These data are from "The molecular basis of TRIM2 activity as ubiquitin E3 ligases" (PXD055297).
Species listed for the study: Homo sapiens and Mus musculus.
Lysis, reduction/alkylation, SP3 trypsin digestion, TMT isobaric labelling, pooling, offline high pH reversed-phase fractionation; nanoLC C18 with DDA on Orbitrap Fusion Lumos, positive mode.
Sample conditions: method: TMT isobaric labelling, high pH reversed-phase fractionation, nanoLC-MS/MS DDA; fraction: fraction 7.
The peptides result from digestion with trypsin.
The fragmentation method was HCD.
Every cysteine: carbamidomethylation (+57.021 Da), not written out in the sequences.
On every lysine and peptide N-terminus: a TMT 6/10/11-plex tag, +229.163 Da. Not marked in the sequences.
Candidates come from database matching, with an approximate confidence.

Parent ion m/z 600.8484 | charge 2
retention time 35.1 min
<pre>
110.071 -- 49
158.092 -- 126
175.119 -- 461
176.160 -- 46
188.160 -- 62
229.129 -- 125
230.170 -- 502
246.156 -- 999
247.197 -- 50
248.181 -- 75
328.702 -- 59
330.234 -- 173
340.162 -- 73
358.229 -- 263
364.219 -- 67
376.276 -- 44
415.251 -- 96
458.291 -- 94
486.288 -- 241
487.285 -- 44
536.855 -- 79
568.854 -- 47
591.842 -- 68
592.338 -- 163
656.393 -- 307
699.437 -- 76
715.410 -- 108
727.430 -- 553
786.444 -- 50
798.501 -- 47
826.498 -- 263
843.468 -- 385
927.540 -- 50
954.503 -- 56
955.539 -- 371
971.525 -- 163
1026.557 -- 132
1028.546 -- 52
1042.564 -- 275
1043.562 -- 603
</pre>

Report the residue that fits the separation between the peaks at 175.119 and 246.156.
The residue matching the gap of 71.037 is alanine (A), residue mass 71.037.

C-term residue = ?
Residue: arginine (R).

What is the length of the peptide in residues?
10 amino acid residues.

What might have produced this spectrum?
QGALGAVEAR (confident, 99%)

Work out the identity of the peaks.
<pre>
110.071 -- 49 none
158.092 -- 126 y(1)-NH3
175.119 -- 461 y(1)
176.160 -- 46 none
188.160 -- 62 none
229.129 -- 125 y(2)-NH3
230.170 -- 502 tag ion
246.156 -- 999 y(2)
247.197 -- 50 none
248.181 -- 75 none
328.702 -- 59 none
330.234 -- 173 a(1)
340.162 -- 73 none
358.229 -- 263 b(1)
364.219 -- 67 none
376.276 -- 44 none
415.251 -- 96 b(2)
458.291 -- 94 a(3)
486.288 -- 241 b(3)
487.285 -- 44 none
536.855 -- 79 none
568.854 -- 47 none
591.842 -- 68 precursor-H2O++
592.338 -- 163 precursor-NH3++
656.393 -- 307 b(5)
699.437 -- 76 a(6)
715.410 -- 108 y(7)
727.430 -- 553 b(6)
786.444 -- 50 y(8)
798.501 -- 47 a(7)
826.498 -- 263 b(7)
843.468 -- 385 y(9)
927.540 -- 50 a(8)
954.503 -- 56 none
955.539 -- 371 b(8)
971.525 -- 163 none
1026.557 -- 132 none
1028.546 -- 52 none
1042.564 -- 275 none
1043.562 -- 603 none
</pre>